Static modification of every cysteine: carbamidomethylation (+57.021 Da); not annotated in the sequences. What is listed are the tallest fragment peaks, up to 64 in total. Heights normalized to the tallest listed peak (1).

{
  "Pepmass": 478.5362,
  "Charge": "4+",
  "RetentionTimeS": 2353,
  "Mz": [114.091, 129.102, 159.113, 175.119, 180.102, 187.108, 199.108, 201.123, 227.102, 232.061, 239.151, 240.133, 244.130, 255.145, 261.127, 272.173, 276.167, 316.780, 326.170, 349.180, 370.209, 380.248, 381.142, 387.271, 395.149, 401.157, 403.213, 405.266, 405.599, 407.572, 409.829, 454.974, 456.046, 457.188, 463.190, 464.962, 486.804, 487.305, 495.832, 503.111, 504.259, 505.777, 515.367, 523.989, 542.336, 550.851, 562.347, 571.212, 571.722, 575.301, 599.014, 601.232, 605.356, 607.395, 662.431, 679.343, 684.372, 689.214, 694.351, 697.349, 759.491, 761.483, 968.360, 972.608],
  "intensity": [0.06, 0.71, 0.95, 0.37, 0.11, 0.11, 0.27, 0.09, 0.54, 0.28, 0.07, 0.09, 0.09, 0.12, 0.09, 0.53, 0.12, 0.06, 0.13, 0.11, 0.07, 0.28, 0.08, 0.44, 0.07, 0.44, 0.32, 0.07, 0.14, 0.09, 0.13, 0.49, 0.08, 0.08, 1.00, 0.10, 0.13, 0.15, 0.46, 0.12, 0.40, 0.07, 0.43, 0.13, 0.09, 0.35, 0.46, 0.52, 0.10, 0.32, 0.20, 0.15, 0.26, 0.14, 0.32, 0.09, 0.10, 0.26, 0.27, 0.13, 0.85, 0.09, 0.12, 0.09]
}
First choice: PEVQKDIKNVPFKIVR selected as M+1
Confidence in the match: 90%
Other possibilities: none
Calculated monoisotopic mass: 1909.1149 Da
Protein: Stress-70 protein, mitochondrial (HSPA9, P38646)
Position in protein: 131-146
Residues the ladder does not order: P1-E2, Q4-D6, N9-V10, I14-V15
Ions assigned:
y1 175.12
a2 199.11
b2 227.10
b3 326.17
b6^2+ 349.18
y6^2+ 380.25
y3 387.27
y10^3+ 405.27
y10^3+ 13C 405.60
y8^2+ 486.80
y8^2+ 13C 487.31
y4 515.37
y9-17^2+ 542.34
y9^2+ 550.85
y10^2+ 607.40
y5 662.43
b6-18 679.34
b6 697.35
y6 759.49
y8 972.61

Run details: This sample is of Homo sapiens origin. Fragmentation method: HCD.